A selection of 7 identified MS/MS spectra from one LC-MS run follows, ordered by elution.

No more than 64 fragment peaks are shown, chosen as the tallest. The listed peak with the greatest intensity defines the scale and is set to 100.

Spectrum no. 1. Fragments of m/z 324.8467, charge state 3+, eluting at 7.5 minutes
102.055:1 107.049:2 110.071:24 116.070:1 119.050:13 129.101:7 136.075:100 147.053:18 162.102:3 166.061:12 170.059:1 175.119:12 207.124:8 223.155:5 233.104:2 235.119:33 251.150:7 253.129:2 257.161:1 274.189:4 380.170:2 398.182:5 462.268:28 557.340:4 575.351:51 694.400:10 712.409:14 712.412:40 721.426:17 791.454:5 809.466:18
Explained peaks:
175.12	y1
274.19	y2
462.27	y4
575.35	y5
712.41	y6
809.47	y7
398.18	b3
257.16	y2-17
557.34	y5-18
694.40	y6-18
791.45	y7-18
380.17	b3-18
207.12	internal PH-28
223.16	internal HL-28
235.12	internal PH
251.15	internal HL
110.07	imm H
136.08	imm Y
Sequence: YPHLTSVR
Chance of being right: 0.99
Cleavages seen: 6 of 7
Neutral mass: 971.518 Da

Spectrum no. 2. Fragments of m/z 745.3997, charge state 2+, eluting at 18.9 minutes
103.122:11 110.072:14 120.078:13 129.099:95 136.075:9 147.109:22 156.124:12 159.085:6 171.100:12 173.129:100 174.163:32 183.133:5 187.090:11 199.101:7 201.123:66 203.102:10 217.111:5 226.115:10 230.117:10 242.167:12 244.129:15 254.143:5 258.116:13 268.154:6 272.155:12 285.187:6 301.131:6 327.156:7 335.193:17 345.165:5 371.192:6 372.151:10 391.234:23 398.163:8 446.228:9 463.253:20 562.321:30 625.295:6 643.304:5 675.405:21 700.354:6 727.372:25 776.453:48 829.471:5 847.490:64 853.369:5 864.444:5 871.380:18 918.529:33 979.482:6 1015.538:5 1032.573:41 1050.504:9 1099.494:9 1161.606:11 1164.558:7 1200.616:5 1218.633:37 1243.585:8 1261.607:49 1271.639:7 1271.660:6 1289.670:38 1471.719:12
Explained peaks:
335.19	y3
463.25	y4
562.32	y5
675.41	y6
776.45	y7
847.49	y8
918.53	y9
1032.57	y10
1161.61	y11
1218.63	y12
1289.67	y13
201.12	b2
643.30	b7
446.23	y4-17
829.47	y8-18
1015.54	y10-17
1200.62	y12-18
1271.66	y13-18
625.30	b7-18
173.13	a2
244.13	internal AAT
371.19	internal IAGE
372.15	internal AGEN
Sequence: SIAGENAATIVQSTK
Chance of being right: 0.99
Cleavages seen: 11 of 14
Neutral mass: 1488.785 Da

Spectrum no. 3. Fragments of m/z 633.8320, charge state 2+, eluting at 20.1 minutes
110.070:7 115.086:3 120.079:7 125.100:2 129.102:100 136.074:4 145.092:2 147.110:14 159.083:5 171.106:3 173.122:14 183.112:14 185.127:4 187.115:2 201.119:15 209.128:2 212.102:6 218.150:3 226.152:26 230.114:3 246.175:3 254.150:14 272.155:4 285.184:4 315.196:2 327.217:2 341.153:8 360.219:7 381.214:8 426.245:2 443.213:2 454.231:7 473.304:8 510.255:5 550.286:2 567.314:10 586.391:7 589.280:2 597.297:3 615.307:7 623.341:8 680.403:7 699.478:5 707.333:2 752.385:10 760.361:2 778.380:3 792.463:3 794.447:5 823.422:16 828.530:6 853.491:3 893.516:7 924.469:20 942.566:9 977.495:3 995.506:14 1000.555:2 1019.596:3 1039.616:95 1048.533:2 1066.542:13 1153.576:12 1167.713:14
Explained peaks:
218.15	y2
381.21	y3
510.26	y4
623.34	y5
752.39	y6
823.42	y7
924.47	y8
995.51	y9
1066.54	y10
1153.58	y11
129.10	y1-18
977.50	y9-18
1048.53	y10-18
183.11	b2-18
254.15	b3-18
212.10	internal SAA-18
230.11	internal SAA
443.21	internal AELE
136.07	imm Y
Sequence: LSAATAELEYAK
Chance of being right: 0.99
Cleavages seen: 10 of 11
Neutral mass: 1265.649 Da

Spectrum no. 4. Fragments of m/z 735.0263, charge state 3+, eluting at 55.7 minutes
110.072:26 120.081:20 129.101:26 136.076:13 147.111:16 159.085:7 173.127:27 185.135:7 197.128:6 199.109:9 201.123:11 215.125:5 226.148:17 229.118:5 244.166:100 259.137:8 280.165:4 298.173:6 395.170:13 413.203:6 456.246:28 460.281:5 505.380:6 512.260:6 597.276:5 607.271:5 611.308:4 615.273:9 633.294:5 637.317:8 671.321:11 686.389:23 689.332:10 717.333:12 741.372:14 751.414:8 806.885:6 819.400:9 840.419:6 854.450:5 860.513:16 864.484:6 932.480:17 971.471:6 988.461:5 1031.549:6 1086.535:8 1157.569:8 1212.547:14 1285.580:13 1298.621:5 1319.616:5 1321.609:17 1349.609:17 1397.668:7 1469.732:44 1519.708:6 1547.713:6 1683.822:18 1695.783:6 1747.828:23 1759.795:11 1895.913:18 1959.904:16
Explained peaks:
147.11	y1
244.17	y2
456.25	y4
741.37	y7
854.45	y8
201.12	b2
1212.55	b11
1349.61	b12
1519.71	b14
1747.83	b16
1959.90	b18
129.10	y1-18
1683.82	b16-64
1895.91	b18-64
173.13	a2
1321.61	a12
110.07	imm H
Sequence: SIM[Oxidation]GWAHDIANHLGLDPDPK
Chance of being right: 0.90
Cleavages seen: 8 of 19
Neutral mass: 2202.057 Da

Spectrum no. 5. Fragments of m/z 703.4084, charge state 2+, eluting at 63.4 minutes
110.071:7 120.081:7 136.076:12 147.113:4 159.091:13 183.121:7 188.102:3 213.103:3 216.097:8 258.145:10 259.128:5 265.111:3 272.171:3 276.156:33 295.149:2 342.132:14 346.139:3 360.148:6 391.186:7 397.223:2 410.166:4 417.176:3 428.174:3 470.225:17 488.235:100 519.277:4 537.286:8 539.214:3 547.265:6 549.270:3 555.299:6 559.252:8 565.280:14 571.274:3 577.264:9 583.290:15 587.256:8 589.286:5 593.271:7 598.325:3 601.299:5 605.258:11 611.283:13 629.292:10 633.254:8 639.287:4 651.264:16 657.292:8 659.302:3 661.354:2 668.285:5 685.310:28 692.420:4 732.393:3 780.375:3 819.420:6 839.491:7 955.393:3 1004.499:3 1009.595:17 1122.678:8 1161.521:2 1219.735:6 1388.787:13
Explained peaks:
272.17	y2
692.42	y6
839.49	y7
1009.60	y9
1122.68	y10
1219.74	y11
397.22	b3
110.07	imm H
120.08	imm F
159.09	imm W
Sequence: WPIGLFGHLLPR
Chance of being right: 0.90
Cleavages seen: 6 of 11
Neutral mass: 1404.802 Da

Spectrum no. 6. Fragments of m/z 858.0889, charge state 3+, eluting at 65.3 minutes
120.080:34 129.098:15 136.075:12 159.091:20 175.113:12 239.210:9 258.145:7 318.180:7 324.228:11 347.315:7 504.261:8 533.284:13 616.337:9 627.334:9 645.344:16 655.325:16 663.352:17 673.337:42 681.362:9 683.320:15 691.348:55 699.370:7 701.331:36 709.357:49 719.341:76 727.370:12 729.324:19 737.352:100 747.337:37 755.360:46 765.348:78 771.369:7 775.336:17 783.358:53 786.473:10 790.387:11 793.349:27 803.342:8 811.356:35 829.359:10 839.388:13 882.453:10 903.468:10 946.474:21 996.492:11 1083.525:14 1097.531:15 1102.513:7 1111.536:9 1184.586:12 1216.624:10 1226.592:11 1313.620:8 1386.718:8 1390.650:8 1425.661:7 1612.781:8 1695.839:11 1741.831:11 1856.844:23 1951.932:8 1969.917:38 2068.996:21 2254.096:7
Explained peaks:
533.28	y4
790.39	y6
946.47	y8
1083.53	y9
1184.59	y10
1313.62	y11
771.37	y13^2
1612.78	y14
1741.83	y15
1856.84	y16
1969.92	y17
2069.00	y18
318.18	b3
504.26	b4
1951.93	y17-18
120.08	imm F
159.09	imm W
Sequence: LGFWVIDEADLETHGVQEPFNR
Chance of being right: 0.99
Cleavages seen: 13 of 21
Neutral mass: 2571.245 Da

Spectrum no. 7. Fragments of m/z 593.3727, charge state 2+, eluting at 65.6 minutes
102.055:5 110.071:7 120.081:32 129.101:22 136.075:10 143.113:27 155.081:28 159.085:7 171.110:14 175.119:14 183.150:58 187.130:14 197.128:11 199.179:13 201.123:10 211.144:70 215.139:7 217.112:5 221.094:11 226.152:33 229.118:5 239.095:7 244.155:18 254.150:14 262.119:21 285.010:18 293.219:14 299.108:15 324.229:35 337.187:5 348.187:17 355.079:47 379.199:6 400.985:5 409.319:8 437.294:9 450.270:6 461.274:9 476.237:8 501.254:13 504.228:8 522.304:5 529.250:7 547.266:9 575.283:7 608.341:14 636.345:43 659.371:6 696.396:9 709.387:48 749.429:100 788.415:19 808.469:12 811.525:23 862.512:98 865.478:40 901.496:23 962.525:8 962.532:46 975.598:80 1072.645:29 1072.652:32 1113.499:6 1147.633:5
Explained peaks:
175.12	y1
522.30	y4
636.35	y5
749.43	y6
862.51	y7
975.60	y8
1072.65	y9
211.14	b2
324.23	b3
183.15	a2
201.12	internal TV
262.12	internal NF
120.08	imm F
Sequence: LPLILNFTVR
Chance of being right: 0.99
Cleavages seen: 7 of 9
Neutral mass: 1184.731 Da

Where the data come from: Proteolysis was carried out with trypsin.